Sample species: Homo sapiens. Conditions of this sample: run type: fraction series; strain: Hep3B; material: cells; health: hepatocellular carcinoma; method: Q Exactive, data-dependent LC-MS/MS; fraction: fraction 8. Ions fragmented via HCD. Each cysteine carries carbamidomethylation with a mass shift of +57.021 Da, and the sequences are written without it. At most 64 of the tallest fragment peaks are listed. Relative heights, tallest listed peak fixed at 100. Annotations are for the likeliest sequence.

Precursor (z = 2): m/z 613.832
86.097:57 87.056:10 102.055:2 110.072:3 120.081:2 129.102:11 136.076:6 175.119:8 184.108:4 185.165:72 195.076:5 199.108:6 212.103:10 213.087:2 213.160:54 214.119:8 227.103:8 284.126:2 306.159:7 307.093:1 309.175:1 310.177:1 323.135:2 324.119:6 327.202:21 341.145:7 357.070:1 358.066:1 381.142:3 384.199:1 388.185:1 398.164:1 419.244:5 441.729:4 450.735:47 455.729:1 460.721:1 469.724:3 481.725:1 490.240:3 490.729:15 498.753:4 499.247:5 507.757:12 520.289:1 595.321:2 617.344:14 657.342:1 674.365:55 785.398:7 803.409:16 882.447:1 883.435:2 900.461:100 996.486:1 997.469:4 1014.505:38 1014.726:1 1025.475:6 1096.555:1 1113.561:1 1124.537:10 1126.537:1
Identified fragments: 175.119 y1 +R, 306.159 y2 +M, 419.244 y3 +L, 520.289 y4 +T, 617.344 y5 +P, 309.175 y5²⁺, 674.365 y6 +G, 803.409 y7 +E, 900.461 y8 +P, 450.735 y8²⁺, 1014.505 y9 +N, 507.757 y9²⁺, 213.160 b2 +LV, 327.202 b3 +N, 657.342 y6-NH3, 785.398 y7-H2O, 882.447 y8-H2O, 883.435 y8-NH3, 441.729 y8-H2O²⁺, 996.486 y9-H2O, 997.469 y9-NH3, 498.753 y9-H2O²⁺, 499.247 y9-NH3²⁺, 1096.555 y10-NH3, 310.177 b3-NH3, 185.165 a2, 184.108 int NP-CO, 199.108 int PT, 212.103 int NP, 214.119 int VN, 227.103 int PE, 284.126 int PEG, 323.135 int NPE-H2O, 341.145 int NPE, 398.164 int NPEG, 86.097 imm. L/I, 87.056 imm. N, 102.055 imm. E
Match: LVNPEGPTLMR (very strong, 99%)
Theoretical neutral mass: 1225.6489 Da; Protein match: Fatty acid synthase (FASN, P49327); Protein positions: 2223-2233